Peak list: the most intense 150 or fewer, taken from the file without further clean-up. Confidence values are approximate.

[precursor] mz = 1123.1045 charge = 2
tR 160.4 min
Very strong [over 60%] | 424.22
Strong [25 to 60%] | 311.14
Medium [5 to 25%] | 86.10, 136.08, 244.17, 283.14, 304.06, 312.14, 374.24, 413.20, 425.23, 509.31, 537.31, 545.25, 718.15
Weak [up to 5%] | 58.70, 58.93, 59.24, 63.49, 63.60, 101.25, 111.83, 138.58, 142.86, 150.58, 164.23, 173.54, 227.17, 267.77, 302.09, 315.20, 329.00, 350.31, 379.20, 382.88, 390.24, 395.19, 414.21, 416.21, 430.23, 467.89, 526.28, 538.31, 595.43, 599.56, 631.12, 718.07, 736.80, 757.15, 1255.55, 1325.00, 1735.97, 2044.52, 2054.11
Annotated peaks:
| m/z | ion |
|---|---|
| 244.17 | y2 +PK |
| 315.20 | y3 +A |
| 430.23 | y4 +D |
| 545.25 | y5 +D |
| 311.14 | b2 +YF |
| 424.22 | b3 +I |
| 537.31 | b4 +L |
| 413.20 | y4-NH3 |
| 283.14 | a2 |
| 509.31 | a4 |
| 227.17 | internal IL |
| 374.24 | internal FIL |
| 86.10 | immonium L/I |
| 136.08 | immonium Y |
| 312.14 | b2 M+1 |
| 414.21 | y4-NH3 M+1 |
| 425.23 | b3 M+1 |
| 538.31 | b4 M+1 |
Candidates, best first:
- YFILPDSLPLDTLLVDDAPK (probable)
Monoisotopic mass: 2244.1930 Da; Precursor error: +0.7 ppm; From protein: Small nuclear ribonucleoprotein Sm D1 (CNAG_06779, J9VI08); Organism: Cryptococcus neoformans; Neutral mass: 2244.194 Da

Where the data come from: Source organism: Cryptococcus neoformans VNI. Recorded for this sample: strain: clinical isolate 2807 (VNI); material: cytoplasmic protein extract of yeast cells; medium: minimal medium. Proteins were cut into peptides with trypsin. Spectra were acquired on Q Exactive HF.